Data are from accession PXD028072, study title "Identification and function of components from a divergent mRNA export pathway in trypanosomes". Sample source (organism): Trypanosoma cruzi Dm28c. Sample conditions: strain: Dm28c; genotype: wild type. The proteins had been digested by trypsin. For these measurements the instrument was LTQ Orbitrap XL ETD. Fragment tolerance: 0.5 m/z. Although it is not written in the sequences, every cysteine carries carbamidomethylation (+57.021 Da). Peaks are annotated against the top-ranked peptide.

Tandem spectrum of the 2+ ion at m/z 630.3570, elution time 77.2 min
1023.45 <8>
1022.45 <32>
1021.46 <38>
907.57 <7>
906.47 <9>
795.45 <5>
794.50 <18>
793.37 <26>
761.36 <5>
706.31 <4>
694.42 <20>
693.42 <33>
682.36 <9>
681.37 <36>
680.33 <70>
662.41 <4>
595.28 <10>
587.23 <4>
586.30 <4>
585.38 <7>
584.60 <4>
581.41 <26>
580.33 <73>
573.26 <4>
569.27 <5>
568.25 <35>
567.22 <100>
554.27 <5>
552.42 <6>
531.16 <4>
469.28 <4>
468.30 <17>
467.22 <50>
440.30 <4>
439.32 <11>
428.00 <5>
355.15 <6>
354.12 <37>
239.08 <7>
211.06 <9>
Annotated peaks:
567.22,y4
680.33,y5
793.37,y6
906.47,y7
1021.46,y8
239.08,b2
354.12,b3
467.22,b4
580.33,b5
693.42,b6
211.06,a2
439.32,a4
552.42,a5
355.15,b3 M+1
468.30,b4 M+1
568.25,y4 M+1
581.41,b5 M+1
681.37,y5 M+1
694.42,b6 M+1
907.57,y7 M+1
Match: [+26.0157]-VIDLILPYCK (90%)
Modified residues: an acetaldehyde adduct on the N-terminus
Bonds covered: 5 of 9
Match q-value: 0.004
Protein: ATP synthase subunit beta (TCDM_08090, V5B8F9)
Neutral mass: 1258.699 Da